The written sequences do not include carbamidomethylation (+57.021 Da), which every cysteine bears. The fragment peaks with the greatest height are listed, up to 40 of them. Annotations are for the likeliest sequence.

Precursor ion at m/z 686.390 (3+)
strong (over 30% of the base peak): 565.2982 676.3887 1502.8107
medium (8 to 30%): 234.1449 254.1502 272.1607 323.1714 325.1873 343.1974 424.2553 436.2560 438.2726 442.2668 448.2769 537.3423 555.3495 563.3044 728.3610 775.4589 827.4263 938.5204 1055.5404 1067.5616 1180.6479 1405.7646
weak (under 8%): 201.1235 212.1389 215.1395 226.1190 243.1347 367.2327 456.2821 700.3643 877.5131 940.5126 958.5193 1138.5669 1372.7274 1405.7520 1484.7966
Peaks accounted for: y2 at 234.1449; y4 at 448.2769; y5 at 563.3044; y6 at 676.3887; y7 at 775.4589; y8 at 938.5204; y9 at 1067.5616; y10 at 1180.6479; y12 at 1405.7520; y13 at 1502.8107; b3 at 272.1607; b5 at 456.2821; b6 at 555.3495; b9 at 877.5131; y13-18 at 1484.7966; b3-18 at 254.1502; b4-18 at 367.2327; b5-18 at 438.2726; b6-18 at 537.3423; internal-IS at 201.1235; internal-TI at 215.1395; internal-PQ at 226.1190; internal-LE at 243.1347; internal-PPQ at 323.1714; internal-GTIA at 343.1974; internal-PPQL at 436.2560; internal-PPQLE at 565.2982; internal-PPQLEY at 728.3610
Possible identities:
* LGTIAVPPQLEYVIDTISK (confidence 0.99)
Chemical formula: C95H157N21O29
Calculated mass: 2056.1456 Da
Explained intensity: 83%
Species: Sordaria macrospora
Neutral mass: 2056.148 Da

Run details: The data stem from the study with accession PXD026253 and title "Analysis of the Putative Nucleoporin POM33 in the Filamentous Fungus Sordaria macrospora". Sample from Sordaria macrospora. The study asks which proteins interact with the putative nucleoporin POM33 in Sordaria macrospora, and whether it anchors the STRIPAK complex. TagRFP-T pulldowns from a POM33-TagRFP-T complemented deletion strain were compared with a free TagRFP-T control strain, with three biological replicates in two independent experiments, followed by label-free quantification. Conditions of this sample: material: mycelium; medium: biomalt maize medium (BMM), liquid; time: 3 days growth; extract: anti-TagRFP-T pulldown, in-gel tryptic digest. Digestion: trypsin. Measured on Q Exactive HF. The software merged each recognised isotope cluster into one peak at charge 1.